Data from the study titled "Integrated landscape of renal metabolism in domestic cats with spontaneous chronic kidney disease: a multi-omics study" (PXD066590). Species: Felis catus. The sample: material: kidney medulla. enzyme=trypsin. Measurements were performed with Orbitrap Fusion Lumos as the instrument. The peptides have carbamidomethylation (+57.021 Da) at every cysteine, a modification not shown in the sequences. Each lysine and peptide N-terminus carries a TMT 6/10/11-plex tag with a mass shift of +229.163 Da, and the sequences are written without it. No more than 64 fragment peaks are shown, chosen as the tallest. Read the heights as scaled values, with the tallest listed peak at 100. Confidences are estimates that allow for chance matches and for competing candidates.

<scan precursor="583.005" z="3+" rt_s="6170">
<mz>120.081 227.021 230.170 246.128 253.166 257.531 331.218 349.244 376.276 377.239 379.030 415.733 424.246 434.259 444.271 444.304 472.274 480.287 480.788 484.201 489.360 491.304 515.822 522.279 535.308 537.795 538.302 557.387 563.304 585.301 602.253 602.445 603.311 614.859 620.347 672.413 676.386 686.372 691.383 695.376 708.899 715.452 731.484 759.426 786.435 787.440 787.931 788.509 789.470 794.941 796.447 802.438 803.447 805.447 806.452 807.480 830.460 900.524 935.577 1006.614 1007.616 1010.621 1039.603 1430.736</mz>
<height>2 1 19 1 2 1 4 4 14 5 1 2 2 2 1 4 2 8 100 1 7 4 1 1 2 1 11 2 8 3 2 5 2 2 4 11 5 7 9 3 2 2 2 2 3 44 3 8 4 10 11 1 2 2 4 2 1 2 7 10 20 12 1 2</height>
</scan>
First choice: TILDDLRAEDK
Confidence: 99%
Protein: Inter-alpha-trypsin inhibitor heavy chain 2 (ITIH2, A0ABI7Y5K4)
Observed mass: 1745.993 Da
Residues whose order the peaks leave open: none
Peak identities: 480.788: y6 2+ | 787.440: b5 | 230.170: whole tag | 376.276: y1 | 538.302: y7 2+ | 672.413: b4 | 691.383: y4 | 686.372: b10 2+ | 444.304: b2 | 491.304: y2 | 620.347: y3 | 331.218: b1 | 708.899: y10 2+ | 424.246: y5 2+ | 472.274: y6-NH3 2+ | 900.524: b6 | 557.387: b3 | 415.733: y5-NH3 2+ | 830.460: y5-NH3 | 1039.603: b7-NH3